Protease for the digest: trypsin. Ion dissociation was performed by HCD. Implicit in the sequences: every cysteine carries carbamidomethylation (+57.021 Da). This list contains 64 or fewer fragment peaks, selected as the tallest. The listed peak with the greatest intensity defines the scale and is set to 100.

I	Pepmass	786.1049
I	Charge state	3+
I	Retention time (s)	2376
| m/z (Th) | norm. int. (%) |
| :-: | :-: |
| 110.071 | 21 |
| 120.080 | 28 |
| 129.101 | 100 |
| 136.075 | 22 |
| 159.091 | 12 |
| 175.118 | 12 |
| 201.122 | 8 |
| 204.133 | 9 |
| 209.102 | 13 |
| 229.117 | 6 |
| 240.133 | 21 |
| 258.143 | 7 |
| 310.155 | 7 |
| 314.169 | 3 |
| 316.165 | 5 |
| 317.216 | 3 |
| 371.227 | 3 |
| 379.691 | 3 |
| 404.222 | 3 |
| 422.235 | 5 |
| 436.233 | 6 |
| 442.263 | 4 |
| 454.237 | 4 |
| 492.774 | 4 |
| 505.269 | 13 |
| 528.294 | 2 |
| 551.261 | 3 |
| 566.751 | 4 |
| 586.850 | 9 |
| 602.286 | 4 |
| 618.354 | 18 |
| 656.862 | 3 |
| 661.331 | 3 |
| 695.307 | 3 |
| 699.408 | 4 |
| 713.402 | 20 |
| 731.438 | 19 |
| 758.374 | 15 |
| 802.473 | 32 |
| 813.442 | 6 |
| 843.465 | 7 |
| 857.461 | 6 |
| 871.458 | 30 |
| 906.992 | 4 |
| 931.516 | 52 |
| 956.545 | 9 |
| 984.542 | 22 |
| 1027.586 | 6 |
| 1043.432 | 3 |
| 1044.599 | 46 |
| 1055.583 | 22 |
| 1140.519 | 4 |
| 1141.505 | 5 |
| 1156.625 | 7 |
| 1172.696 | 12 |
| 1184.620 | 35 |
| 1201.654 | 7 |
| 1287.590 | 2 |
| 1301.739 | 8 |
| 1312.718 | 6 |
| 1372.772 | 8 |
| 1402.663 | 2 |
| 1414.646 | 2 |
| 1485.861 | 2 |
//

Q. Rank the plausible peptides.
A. {"LRSGGTEGLLAEKLEALITQTR": "very high"}

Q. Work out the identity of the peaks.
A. 175.118 y1; 404.222 y3; 505.269 y4; 618.354 y5; 731.438 y6; 802.473 y7; 931.516 y8; 1044.599 y9; 1172.696 y10; 586.850 y10²⁺; 1301.739 y11; 1372.772 y12; 1485.861 y13; 758.374 b8; 379.691 b8²⁺; 871.458 b9; 436.233 b9²⁺; 984.542 b10; 492.774 b10²⁺; 1055.583 b11; 528.294 b11²⁺; 1184.620 b12; 1312.718 b13; 656.862 b13²⁺; 713.402 b14²⁺; 813.442 b16²⁺; 454.237 b5-NH3; 843.465 a9; 956.545 a10; 1027.586 a11; 1156.625 a12; 240.133 internal EK-H2O; 258.143 internal EK; 314.169 internal LAE; 371.227 internal EKL; 442.263 internal LAEK